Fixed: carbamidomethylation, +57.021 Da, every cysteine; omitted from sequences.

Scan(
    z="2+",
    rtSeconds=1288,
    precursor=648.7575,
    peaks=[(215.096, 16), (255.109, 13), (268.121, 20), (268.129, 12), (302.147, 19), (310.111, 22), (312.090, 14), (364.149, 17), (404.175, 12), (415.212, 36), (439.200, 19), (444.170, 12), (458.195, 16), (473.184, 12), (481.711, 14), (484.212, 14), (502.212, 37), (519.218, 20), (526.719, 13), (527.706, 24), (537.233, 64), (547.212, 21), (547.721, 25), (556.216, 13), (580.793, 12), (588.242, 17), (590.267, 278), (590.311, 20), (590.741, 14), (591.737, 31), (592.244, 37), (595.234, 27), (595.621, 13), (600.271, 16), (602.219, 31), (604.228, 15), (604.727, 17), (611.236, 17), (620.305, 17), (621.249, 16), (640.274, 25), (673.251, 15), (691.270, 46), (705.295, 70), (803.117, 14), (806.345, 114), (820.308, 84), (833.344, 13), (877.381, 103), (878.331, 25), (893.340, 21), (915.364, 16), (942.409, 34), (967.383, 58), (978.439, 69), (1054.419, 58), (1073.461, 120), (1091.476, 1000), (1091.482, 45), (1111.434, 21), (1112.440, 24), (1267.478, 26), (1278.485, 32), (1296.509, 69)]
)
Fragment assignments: 820.308 = y7 | 1296.509 = precursor | 1054.419 = y9 | 967.383 = y8 | 691.270 = y6 | 592.244 = y11^2 M+1 | 591.737 = y11^2 | 595.234 = b12-H2O^2 | 1112.440 = y10 M+1 | 527.706 = y9^2 | 1111.434 = y10 | 547.212 = y10-H2O^2 | 519.218 = y4 | 611.236 = y12-H2O^2 | 364.149 = y3-H2O | 588.242 = b7-H2O | 604.727 = b12^2 M+1 | 915.364 = b10 | 604.228 = b12^2 | 673.251 = y6-H2O | 556.216 = y10^2
Plausible peptides:
1. GGAGSFEGDHYEA | 99%
Modifications: none
Precursor error: -3.9 ppm
Matched intensity: 20%
Bonds covered: 9 of 12
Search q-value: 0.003
Protein: Large ribosomal subunit protein bL9 (rplI, B8GVN4)
Residues: 182-194
Neutral mass: 1295.500 Da
Peptide ends: one end was not made by the enzyme

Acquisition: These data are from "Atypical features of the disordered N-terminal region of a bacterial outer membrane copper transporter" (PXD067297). The sample under study is from Caulobacter vibrioides NA1000. Conditions of this sample: strain: NA1000; medium: PYE. Proteolytic enzyme: trypsin. Note that the instrument was timsTOF Pro.